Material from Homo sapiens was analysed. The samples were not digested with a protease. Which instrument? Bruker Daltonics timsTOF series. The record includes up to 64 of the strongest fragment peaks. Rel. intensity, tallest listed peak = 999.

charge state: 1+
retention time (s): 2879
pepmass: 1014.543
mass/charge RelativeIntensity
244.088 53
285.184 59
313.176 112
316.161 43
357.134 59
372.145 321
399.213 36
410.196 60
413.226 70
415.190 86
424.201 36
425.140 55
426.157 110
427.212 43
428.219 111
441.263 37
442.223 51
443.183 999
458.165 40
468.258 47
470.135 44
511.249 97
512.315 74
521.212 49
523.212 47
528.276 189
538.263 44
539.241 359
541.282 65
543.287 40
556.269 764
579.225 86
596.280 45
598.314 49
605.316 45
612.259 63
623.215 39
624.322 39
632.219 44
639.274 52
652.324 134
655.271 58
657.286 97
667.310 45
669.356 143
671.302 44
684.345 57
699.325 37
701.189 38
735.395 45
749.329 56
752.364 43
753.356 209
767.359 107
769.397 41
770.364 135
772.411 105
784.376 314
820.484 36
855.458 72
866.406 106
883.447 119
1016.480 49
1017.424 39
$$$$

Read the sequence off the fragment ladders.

For the precursor at m/z 1014.543 in charge state 1+, the neutral mass is 1013.536 Da.

b fragments, read from the N-terminus, starting with one proton (1.007):
b2 244.088: +243.081 = perhaps D + Q, or E + N (order unknown)
b3 372.145: +128.057 = Q
b4 443.183: +71.038 = A
b5 556.269: +113.086 = L/I
b6 669.356: +113.087 = L/I
b7 784.376: +115.020 = D
b8 883.447: +99.071 = V
Step from the final b ion to the whole peptide (MH+ - H2O): 113.09 = L/I

What the steps support is <gap 243.081>QALLDVL; they leave the rest open. Leu and Ile weigh the same, so both are written L.

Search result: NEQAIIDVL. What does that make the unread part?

The gap of 243.081 is NE, calculated 243.086.
Total: 1013.539 Da calculated, 1013.536 Da from the precursor.

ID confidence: 99%
Explained peaks: b4 443.183, b5 556.269, b5-NH3 539.241, b3 372.145, b7 784.376, a5 528.276, b6 669.356, b6-NH3 652.324, b8 883.447, b4-NH3 426.157, b7-NH3 767.359, b8-NH3 866.406, a4 415.190, a8 855.458, b2 244.088, internal EQAI 442.223, b5-H2O 538.263, y4-H2O 441.263